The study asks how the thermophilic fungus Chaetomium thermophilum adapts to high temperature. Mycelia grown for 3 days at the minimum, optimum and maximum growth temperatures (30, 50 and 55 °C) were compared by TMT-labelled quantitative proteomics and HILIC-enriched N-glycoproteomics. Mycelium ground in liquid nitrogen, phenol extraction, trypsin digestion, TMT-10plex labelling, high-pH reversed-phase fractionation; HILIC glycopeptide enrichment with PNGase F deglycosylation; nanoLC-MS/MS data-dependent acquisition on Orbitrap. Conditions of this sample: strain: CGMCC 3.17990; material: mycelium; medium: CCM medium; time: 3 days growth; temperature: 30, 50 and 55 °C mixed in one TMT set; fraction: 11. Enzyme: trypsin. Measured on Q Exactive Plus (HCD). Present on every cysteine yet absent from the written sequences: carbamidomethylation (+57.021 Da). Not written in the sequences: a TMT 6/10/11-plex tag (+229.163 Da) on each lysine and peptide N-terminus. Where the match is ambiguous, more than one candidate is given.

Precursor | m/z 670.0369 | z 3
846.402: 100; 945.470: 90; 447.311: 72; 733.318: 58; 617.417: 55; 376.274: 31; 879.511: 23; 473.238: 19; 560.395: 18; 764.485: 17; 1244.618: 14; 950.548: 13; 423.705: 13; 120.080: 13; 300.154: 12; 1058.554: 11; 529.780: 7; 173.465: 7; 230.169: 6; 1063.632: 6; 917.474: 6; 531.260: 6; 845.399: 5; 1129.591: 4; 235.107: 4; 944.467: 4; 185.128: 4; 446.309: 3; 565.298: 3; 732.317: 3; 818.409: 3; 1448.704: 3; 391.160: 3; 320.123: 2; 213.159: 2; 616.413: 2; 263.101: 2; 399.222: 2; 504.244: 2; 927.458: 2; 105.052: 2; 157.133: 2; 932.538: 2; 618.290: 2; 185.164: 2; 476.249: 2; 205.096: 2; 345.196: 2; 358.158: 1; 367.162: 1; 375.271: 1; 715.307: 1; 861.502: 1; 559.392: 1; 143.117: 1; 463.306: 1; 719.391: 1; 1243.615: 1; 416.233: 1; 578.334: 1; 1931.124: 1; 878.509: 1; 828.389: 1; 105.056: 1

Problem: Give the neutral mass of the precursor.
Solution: 2007.089 Da, calculated as (m/z − 1.00728) × 3.

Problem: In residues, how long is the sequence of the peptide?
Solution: The peptide has 15 residues.

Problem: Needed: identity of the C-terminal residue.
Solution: Lysine [K].

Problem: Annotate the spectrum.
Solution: immonium F 120.080, int(LA-CO) 157.133, int(LA) 185.128, int(LV-CO) 185.164, int(FG) 205.096, int(LV) 213.159, intact tag 230.169, int(DF-CO) 235.107, int(DF) 263.101, int(LAD) 300.154, int(DFG) 320.123, b(1) 345.196, y(1) 376.274, int(ADFG) 391.160, int(VLAD) 399.222, b(2) 416.233, y(2) 447.311, b(3) 531.260, y(3) 560.395, y(4) 617.417, b(4) 618.290, b(5)-H2O 715.307, b(5) 733.318, y(5) 764.485, a(6) 818.409, b(6)-H2O 828.389, b(6) 846.402, y(6)-H2O 861.502, y(6) 879.511, a(7) 917.474, b(7)-H2O 927.458, y(7)-H2O 932.538, b(7) 945.470, y(7) 950.548, b(8) 1058.554, y(8) 1063.632, b(9) 1129.591, b(10) 1244.618, b(12) 1448.704

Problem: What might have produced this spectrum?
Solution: DADSDLVLADFGIAK - very high

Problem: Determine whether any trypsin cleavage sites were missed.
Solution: Count: 0.